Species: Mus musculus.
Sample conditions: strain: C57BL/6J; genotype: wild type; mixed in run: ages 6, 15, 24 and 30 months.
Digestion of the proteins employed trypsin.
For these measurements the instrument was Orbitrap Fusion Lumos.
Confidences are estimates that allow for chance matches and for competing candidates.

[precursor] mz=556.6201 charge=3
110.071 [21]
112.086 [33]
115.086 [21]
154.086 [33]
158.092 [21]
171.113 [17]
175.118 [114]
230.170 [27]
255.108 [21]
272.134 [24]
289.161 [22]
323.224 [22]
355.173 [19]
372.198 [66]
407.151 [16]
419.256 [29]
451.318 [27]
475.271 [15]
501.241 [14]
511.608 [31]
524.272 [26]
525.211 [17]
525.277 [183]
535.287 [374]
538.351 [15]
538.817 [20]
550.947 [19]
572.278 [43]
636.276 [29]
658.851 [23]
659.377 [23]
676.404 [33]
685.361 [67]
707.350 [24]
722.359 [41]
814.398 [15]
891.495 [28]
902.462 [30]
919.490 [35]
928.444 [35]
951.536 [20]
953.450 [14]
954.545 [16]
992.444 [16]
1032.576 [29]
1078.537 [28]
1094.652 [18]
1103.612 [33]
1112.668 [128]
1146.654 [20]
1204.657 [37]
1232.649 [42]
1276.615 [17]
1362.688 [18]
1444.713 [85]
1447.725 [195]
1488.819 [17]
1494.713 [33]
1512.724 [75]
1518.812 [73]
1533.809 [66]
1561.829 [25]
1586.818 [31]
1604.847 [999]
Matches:
- [TMTpro]-NTRNEIAEM[Oxidation]NR [0.90]
Mods: a TMTpro tag on the N-terminus and oxidation on M9; Elemental formula: C60[13C]7H115N21[15N]2O24S; Precursor mass error: +0.2 ppm; Explained intensity: 33%; Bonds covered: 8 of 10; Protein: Keratin, type II cytoskeletal 7 (Krt7, Q9DCV7); Taxon: Mus musculus; Stretches of unproven order: T2-R3, N4-E5
Identified fragments:
535.287 → precursor-CH4SO+++
175.118 → y1
685.361 → y6-CH4SO
372.198 → y3-CH4SO
572.278 → y5-CH4SO
1232.649 → b8
1204.657 → a8
928.444 → y8-CH4SO
919.490 → b5
676.404 → b3
1103.612 → b7
112.086 → imm(R-NH3)
902.462 → b5-NH3
419.256 → b1
1032.576 → b6
636.276 → y5
891.495 → a5
272.134 → y2-NH3
659.377 → b3-NH3
289.161 → y2
158.092 → y1-NH3
550.947 → precursor-NH3+++
992.444 → y8
814.398 → y7-CH4SO
501.241 → y4-CH4SO